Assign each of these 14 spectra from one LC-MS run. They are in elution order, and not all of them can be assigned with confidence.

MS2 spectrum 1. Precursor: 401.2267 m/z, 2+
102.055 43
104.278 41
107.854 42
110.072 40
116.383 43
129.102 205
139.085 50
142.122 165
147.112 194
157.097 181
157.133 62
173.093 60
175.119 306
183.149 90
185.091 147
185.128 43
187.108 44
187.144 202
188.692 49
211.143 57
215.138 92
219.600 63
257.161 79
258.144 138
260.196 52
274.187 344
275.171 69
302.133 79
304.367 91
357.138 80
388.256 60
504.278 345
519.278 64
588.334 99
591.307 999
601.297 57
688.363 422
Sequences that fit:
1. LPSTEVR [85%]
Ion assignments:
ion	m/z
y5	591.307
y6	688.363
y4	504.278
y2	274.187
y1	175.119
int PS-CO	157.097
int PS	185.091
a2	183.149
y2-NH3	257.161
b2	211.143
Imm-E	102.055

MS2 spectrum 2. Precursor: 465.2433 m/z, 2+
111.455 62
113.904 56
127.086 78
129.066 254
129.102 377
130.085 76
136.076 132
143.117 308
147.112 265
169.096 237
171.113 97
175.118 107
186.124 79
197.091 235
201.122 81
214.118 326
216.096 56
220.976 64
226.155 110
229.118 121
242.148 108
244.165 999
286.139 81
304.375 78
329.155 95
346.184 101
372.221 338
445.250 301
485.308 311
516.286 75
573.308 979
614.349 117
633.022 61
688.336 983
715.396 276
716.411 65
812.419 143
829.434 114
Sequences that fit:
1. AGLDGAVNGR [99%]
Ion assignments:
ion	m/z
y7	688.336
y6	573.308
y4	445.250
b2	129.066
b3	242.148
y1	175.118
y3	346.184
y3-NH3	329.155
int GLD	286.139
y5	516.286

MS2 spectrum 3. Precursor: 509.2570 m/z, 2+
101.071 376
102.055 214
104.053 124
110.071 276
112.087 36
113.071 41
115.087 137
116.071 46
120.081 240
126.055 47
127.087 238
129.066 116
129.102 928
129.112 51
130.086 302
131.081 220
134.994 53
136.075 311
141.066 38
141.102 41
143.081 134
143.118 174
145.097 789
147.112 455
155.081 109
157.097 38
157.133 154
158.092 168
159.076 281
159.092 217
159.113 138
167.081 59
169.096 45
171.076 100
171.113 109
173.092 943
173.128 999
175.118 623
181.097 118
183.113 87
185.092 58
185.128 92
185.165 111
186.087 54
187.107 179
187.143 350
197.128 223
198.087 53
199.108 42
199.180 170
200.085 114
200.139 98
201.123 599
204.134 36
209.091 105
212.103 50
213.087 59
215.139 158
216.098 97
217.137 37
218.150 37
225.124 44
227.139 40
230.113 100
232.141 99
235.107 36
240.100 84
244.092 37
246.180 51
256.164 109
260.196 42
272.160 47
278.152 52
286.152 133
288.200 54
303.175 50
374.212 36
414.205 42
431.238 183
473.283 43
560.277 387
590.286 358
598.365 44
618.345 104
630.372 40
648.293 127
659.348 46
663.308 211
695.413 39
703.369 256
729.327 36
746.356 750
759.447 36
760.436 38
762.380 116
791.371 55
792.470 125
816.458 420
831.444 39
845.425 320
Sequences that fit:
1. TAVWEQQR [95%]
Ion assignments:
ion	m/z
b2	173.092
a2	145.097
y5	746.356
y1	175.118
y4	560.277
Imm-Q	101.071
y6	845.425
Imm-W	159.092
Imm-E	102.055
y3	431.238
y1-NH3	158.092
y2-NH3	286.152
b2-H2O	155.081
Imm-R	129.112
y2	303.175
b3	272.160
y3-NH3	414.205
y5-NH3	729.327
Imm-R-NH3	112.087

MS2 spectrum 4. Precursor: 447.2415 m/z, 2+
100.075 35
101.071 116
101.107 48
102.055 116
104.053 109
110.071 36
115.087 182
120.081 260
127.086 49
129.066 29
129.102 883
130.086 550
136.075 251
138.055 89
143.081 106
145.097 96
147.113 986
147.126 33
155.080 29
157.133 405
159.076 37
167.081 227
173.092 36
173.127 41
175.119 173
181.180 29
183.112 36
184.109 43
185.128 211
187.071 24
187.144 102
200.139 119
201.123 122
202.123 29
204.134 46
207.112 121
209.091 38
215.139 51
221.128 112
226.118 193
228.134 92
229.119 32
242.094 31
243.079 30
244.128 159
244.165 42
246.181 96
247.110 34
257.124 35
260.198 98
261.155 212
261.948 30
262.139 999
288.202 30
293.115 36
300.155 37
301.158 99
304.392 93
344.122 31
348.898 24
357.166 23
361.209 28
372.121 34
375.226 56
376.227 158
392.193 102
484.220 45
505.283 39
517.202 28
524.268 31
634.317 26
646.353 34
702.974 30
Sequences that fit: no peptide assigned

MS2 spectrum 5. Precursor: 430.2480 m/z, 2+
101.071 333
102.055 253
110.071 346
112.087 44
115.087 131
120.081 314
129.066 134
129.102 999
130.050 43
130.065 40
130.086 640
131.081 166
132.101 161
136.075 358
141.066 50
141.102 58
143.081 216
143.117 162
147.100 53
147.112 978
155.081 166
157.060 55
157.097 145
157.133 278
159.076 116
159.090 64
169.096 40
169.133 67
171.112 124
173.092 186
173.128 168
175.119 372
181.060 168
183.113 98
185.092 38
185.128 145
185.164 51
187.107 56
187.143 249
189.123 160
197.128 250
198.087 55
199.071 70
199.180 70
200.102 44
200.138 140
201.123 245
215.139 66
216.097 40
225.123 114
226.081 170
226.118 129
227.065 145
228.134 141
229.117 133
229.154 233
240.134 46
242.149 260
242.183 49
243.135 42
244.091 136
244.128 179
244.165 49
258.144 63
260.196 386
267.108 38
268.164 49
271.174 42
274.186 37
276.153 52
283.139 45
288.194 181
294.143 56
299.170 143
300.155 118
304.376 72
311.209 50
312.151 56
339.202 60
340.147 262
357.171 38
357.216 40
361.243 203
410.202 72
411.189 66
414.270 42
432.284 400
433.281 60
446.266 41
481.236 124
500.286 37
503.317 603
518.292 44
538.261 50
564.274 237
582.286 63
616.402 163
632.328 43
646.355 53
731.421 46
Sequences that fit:
1. GADLAVSVK [70%]
Ion assignments:
ion	m/z
y1-H2O	129.102
y1	147.112
y1-NH3	130.086
y5	503.317
y4	432.284
a2	101.071
y2-NH3	229.154
b3-H2O	226.081
y6	616.402
b3	244.091
b2	129.066
int ADL	300.155
b5-H2O	410.202
int AVS	258.144
y7	731.421
int AVS-H2O	240.134
y4-H2O	414.270
y7-H2O^2	357.216
a3	216.097
b4	357.171

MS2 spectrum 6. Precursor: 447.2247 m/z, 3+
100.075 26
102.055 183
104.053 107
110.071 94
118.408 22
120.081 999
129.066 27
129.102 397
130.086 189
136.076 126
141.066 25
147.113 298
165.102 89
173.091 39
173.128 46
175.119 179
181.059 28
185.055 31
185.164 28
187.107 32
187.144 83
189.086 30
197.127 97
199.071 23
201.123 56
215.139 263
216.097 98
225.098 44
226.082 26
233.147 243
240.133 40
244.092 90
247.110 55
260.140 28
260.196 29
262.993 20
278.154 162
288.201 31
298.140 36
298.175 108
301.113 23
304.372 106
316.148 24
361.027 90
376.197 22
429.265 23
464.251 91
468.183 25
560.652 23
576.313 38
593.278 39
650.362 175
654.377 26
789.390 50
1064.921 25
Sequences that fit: unknown

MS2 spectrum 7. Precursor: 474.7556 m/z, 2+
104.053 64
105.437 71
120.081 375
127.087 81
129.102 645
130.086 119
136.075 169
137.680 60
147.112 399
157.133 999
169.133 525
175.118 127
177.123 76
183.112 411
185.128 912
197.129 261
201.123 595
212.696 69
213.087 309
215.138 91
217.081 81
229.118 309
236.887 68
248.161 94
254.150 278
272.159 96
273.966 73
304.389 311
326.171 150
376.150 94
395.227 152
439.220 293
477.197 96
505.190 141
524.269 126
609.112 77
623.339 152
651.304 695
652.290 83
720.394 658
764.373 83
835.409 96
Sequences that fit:
1. LALPDYEK [80%]
Ion assignments:
ion	m/z
a2	157.133
b2	185.128
y5	651.304
y1-H2O	129.102
y1	147.112
y3	439.220
Imm-Y	136.075
int LPD	326.171
int PDYE	505.190
y1-NH3	130.086
y7	835.409
int PDY	376.150
y6	764.373

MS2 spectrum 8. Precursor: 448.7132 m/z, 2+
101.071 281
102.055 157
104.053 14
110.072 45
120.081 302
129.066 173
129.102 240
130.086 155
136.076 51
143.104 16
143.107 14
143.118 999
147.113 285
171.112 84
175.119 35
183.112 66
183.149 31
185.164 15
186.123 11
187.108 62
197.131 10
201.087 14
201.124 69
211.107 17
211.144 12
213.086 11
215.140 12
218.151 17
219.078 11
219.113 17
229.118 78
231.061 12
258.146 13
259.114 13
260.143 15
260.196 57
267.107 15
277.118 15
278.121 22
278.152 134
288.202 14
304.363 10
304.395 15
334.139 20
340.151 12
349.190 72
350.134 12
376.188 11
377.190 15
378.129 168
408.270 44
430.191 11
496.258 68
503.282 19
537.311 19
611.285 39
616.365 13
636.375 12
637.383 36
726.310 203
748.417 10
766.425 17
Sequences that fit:
1. GIDDFAMK [95%]
Ion assignments:
ion	m/z
a2	143.118
Imm-F	120.081
y1	147.113
y1-H2O	129.102
y6	726.310
int DDF	378.129
y1-NH3	130.086
y2	278.152
b2	171.112
int ID	229.118
y3	349.190
int ID-CO	201.124
y4	496.258
y5	611.285
int DFA	334.139
int FA	219.113
y2-H2O	260.143
Imm-M	104.053
a3	258.146
int DD	231.061

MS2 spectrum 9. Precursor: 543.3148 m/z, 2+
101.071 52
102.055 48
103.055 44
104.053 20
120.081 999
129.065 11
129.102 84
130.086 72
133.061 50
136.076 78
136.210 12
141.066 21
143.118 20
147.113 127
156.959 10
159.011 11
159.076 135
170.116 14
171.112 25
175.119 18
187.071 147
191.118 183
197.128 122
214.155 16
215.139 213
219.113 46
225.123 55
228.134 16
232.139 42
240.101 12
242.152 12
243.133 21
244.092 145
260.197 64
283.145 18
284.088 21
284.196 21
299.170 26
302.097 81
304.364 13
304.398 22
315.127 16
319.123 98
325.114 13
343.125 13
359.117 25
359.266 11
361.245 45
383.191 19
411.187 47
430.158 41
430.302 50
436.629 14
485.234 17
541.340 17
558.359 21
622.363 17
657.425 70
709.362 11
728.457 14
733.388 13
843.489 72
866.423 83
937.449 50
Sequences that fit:
1. ELDAVQAVLK [99%]
Ion assignments:
ion	m/z
a2	215.139
y1	147.113
y1-H2O	129.102
y1-NH3	130.086
y8	843.489
y6	657.425
y2	260.197
b2-H2O	225.123
Imm-Q	101.071
y4	430.302
a1	102.055
b4-H2O	411.187
int AVQ	299.170
y5	558.359
b2	243.133
int AVL	284.196
y5-NH3	541.340
y7	728.457
y3	359.266
b7-H2O	709.362

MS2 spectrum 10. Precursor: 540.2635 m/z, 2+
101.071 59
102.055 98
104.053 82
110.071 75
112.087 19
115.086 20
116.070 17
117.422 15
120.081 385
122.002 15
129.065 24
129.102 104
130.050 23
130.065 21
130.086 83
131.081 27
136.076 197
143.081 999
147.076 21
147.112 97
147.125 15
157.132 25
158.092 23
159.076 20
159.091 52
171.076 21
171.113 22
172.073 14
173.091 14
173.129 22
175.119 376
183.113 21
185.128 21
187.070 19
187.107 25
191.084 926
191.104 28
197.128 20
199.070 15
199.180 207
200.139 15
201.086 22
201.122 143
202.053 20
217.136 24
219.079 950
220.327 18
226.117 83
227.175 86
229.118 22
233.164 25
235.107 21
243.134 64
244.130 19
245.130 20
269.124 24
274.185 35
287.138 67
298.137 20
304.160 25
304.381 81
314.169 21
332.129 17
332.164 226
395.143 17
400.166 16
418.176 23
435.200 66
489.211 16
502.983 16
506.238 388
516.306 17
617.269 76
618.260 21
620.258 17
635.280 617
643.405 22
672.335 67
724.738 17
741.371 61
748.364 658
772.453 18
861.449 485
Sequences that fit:
1. SMLLEAMER [99%]
Ion assignments:
ion	m/z
b2	219.079
a2	191.084
y6	748.364
y5	635.280
y7	861.449
y4	506.238
y1	175.119
b3	332.164
int LL-CO	199.180
Imm-E	102.055
int LL	227.175
Imm-M	104.053
y5-H2O	617.269
y2-NH3	287.138
y3	435.200
int LE	243.134
y2	304.160
int ML-CO	217.136
y3-NH3	418.176
y1-NH3	158.092
int EA	201.086
int LEA	314.169
y5-NH3	618.260
int ML	245.130
Imm-R-NH3	112.087
int EAM	332.129
y4-NH3	489.211
int EA-CO	173.091

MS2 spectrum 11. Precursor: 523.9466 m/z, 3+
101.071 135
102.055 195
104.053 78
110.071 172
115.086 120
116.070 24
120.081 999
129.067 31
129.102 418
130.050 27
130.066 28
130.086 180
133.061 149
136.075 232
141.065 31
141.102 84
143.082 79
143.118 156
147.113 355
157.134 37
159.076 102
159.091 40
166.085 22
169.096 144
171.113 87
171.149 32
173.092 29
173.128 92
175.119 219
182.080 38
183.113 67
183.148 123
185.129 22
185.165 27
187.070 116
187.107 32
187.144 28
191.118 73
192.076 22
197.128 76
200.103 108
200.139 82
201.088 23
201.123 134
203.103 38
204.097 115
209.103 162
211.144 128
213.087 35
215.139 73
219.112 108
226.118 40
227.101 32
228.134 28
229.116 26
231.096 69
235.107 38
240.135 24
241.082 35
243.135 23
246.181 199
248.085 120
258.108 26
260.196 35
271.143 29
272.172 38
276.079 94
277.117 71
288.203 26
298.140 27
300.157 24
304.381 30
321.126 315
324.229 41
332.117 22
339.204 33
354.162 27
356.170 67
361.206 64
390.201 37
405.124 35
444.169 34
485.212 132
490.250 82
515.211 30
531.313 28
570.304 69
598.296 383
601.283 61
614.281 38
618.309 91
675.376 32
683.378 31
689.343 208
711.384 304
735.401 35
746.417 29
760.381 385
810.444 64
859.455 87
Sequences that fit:
1. AHFELLVAAQEDVK [99%]
Ion assignments:
ion	m/z
Imm-F	120.081
y1-H2O	129.102
y7	760.381
b5	598.296
y1	147.113
b6	711.384
y6	689.343
y2	246.181
Imm-E	102.055
y1-NH3	130.086
Imm-H	110.071
b2	209.103
int VA-CO	143.118
Imm-Q	101.071
b4	485.212
int AA-CO	115.086
int AQ	200.103
y5	618.309
y8	859.455
int VA	171.113
y4	490.250
int AA	143.082
int EL-CO	215.139
int FE	277.117
a5	570.304
b3	356.170
y3	361.206
b7	810.444
y5-NH3	601.283
int FEL	390.201
int AQED	444.169
int QE	258.108
int EL	243.135

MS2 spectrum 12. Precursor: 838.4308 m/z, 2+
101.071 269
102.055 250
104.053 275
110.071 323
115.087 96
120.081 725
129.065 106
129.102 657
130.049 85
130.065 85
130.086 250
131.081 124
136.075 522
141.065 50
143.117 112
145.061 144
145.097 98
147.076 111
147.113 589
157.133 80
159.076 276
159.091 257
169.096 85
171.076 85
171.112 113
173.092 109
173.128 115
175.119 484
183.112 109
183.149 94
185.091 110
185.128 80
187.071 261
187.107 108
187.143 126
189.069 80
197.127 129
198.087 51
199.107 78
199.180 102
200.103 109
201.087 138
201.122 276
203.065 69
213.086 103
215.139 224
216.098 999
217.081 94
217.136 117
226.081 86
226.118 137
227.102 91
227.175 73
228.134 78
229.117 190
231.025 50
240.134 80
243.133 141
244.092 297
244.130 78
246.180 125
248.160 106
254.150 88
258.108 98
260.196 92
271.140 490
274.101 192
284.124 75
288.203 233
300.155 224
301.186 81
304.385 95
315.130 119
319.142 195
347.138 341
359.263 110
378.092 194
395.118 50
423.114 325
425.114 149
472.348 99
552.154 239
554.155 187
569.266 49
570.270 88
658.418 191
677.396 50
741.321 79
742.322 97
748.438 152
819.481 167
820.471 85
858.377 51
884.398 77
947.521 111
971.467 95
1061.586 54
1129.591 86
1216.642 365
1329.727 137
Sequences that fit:
1. SAGMISDDQLGEILVK [99%]
Ion assignments:
ion	m/z
b3	216.098
y1-H2O	129.102
y1	147.113
y11	1216.642
b4	347.138
b2	159.076
Imm-M	104.053
Imm-Q	101.071
y1-NH3	130.086
Imm-E	102.055
int LGE	300.155
a4	319.142
y6	658.418
y12	1329.727
y2	246.180
a2	131.081
y3	359.263
y4	472.348
b3-H2O	198.087
b2-H2O	141.065

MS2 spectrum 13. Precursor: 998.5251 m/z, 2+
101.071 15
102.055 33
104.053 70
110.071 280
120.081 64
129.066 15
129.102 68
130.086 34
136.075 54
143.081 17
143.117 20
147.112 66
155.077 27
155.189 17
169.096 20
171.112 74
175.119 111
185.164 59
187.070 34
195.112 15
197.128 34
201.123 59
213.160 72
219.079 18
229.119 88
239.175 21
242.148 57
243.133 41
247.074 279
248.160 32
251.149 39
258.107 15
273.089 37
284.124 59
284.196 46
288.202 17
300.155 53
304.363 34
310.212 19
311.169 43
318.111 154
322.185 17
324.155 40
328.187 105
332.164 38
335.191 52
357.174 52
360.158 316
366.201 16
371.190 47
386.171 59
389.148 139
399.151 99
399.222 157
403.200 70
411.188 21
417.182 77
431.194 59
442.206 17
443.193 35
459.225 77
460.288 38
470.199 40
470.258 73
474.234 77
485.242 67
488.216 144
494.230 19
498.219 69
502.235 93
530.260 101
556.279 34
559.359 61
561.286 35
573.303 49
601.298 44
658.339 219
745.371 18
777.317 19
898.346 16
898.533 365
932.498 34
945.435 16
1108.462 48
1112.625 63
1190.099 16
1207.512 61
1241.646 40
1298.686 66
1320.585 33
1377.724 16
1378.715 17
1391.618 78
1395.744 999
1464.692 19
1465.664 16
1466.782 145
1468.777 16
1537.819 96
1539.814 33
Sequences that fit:
1. MDIVAAPGEDVPLEVTALR [99%]
Ion assignments:
ion	m/z
y13	1395.744
y8	898.533
b3	360.158
b2	247.074
int DIVA	399.222
y14	1466.782
y1	175.119
int DIV	328.187
b5	530.260
int PGED	399.151
y15	1537.819
int DI	229.119
b4	459.225
int VA	171.112
int IV	213.160
Imm-M	104.053
int PGEDV	498.219
y12	1298.686
y10	1112.625
y5	559.359
int VT	201.123
int IV-CO	185.164
int PGE	284.124
int VAA	242.148
a6	573.303
int IVA	284.196
b6	601.298
int LE	243.133
a3	332.164
y4	460.288
int VP	197.128
int GE	187.070
Imm-E	102.055
int VA-CO	143.117
int AP	169.096
int VPL	310.212
a2	219.079
y2	288.202
y13-NH3	1378.715
int AA	143.081
y13-H2O	1377.724

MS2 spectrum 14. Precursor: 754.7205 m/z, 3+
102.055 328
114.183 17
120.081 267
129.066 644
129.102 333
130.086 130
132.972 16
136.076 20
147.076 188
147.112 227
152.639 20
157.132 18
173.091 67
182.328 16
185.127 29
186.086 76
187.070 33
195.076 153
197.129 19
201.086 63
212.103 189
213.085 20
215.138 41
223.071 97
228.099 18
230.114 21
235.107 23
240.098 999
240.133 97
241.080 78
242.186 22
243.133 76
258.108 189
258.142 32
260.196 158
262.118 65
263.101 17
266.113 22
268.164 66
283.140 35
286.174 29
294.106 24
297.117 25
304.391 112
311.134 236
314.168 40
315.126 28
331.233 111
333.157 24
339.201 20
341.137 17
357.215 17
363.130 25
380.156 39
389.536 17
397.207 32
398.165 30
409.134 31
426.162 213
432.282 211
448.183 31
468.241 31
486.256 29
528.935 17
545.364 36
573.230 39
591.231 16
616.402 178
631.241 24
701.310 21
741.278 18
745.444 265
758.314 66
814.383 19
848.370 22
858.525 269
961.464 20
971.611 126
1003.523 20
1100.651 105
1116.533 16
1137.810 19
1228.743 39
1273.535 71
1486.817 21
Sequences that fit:
1. EQADFNAEEKELLEAITALK [99%]
Ion assignments:
ion	m/z
b2-H2O	240.098
y1-H2O	129.102
a1	102.055
y8	858.525
Imm-F	120.081
y7	745.444
b3-H2O	311.134
y1	147.112
b4-H2O	426.162
y4	432.282
b2	258.108
y6	616.402
y2	260.196
y1-NH3	130.086
y9	971.611
y3	331.233
y10	1100.651
int EK-H2O	240.133
b2-NH3	241.080
int EL	243.133
int NA	186.086
b11-H2O	1273.535
int TA	173.091
b7-H2O	758.314
int AIT-H2O	268.164
int FN	262.118
int AE	201.086
int IT	215.138
int LEA	314.168
b5-H2O	573.230
y11	1228.743
y5	545.364
int AD	187.070
int EK	258.142
int ADFN	448.183
int AIT	286.174
int AI	185.127
int QAD	315.126
int FNA	333.157
int DF-CO	235.107
y2-H2O	242.186
a2	230.114
int IT-H2O	197.129
int AI-CO	157.132
int AITA	357.215
int DF	263.101

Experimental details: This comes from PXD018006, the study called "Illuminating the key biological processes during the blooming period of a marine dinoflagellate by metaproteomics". Source organism: Prorocentrum donghaiense. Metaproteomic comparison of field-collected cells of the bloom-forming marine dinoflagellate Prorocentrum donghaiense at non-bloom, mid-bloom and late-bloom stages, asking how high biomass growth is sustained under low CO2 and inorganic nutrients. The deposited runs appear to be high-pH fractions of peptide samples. Experimental condition: material: cells (field phytoplankton); setting: coastal sea, dinoflagellate bloom area; extract: tryptic peptides, high-pH reversed-phase fraction. The digesting enzyme was trypsin. Fragmentation: HCD; instrument: Q Exactive HF.